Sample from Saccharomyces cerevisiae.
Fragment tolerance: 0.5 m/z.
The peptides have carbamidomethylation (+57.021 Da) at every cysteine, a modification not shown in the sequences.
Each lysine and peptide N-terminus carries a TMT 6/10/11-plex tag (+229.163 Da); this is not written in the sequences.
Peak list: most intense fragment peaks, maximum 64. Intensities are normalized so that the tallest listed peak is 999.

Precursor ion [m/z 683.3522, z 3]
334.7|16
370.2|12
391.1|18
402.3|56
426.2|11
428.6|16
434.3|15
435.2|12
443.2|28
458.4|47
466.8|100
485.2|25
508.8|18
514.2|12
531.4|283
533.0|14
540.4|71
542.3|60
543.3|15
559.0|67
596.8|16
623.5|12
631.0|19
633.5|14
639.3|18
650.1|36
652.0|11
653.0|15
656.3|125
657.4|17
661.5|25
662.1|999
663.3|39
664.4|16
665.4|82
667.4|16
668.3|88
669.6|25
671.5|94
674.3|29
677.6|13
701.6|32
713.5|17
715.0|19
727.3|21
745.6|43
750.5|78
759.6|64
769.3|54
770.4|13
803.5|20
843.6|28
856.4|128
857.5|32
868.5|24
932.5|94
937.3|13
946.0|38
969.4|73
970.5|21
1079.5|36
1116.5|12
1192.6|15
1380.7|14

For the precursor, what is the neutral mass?
In daltons, 2047.035, from (m/z − 1.00728) × 3.

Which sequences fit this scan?
GGVVNM(+15.99)EFLSTHPASTR
Match confidence: very high

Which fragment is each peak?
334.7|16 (?)
370.2|12 (?)
391.1|18 (?)
402.3|56 (?)
426.2|11 (?)
428.6|16 (?)
434.3|15 (?)
435.2|12 (?)
443.2|28 (b3)
458.4|47 (?)
466.8|100 (b7 2+)
485.2|25 (y9 2+)
508.8|18 (?)
514.2|12 (?)
531.4|283 (y5 or b8-H2O 2+)
533.0|14 (?)
540.4|71 (b8 2+)
542.3|60 (b4)
543.3|15 (b4 13C)
559.0|67 (y10 2+)
596.8|16 (?)
623.5|12 (?)
631.0|19 (?)
633.5|14 (?)
639.3|18 (?)
650.1|36 (?)
652.0|11 (?)
653.0|15 (?)
656.3|125 (b5)
657.4|17 (b5 13C)
661.5|25 (?)
662.1|999 (?)
663.3|39 (?)
664.4|16 (?)
665.4|82 (?)
667.4|16 (?)
668.3|88 (y6)
669.6|25 (?)
671.5|94 (?)
674.3|29 (?)
677.6|13 (?)
701.6|32 (?)
713.5|17 (?)
715.0|19 (?)
727.3|21 (?)
745.6|43 (?)
750.5|78 (b12-H2O 2+)
759.6|64 (b12 2+)
769.3|54 (y7)
770.4|13 (y7 13C)
803.5|20 (?)
843.6|28 (b14 2+)
856.4|128 (y8)
857.5|32 (y8 13C)
868.5|24 (?)
932.5|94 (b7)
937.3|13 (?)
946.0|38 (?)
969.4|73 (y9)
970.5|21 (y9 13C)
1079.5|36 (b8)
1116.5|12 (?)
1192.6|15 (b9)
1380.7|14 (b11)

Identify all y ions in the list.
y6, y7, y8, y9 and y10.

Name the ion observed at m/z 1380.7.
The m/z 1380.7 peak is b11, meaning the first 11 residues (GGVVNMEFLST), charge 1+.

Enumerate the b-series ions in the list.
b3, b4, b5, b7, b8, b9, b11, b12 and b14.

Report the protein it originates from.
Mitochondrial metalloendopeptidase OMA1 (OMA1, P36163), residues 295 to 311.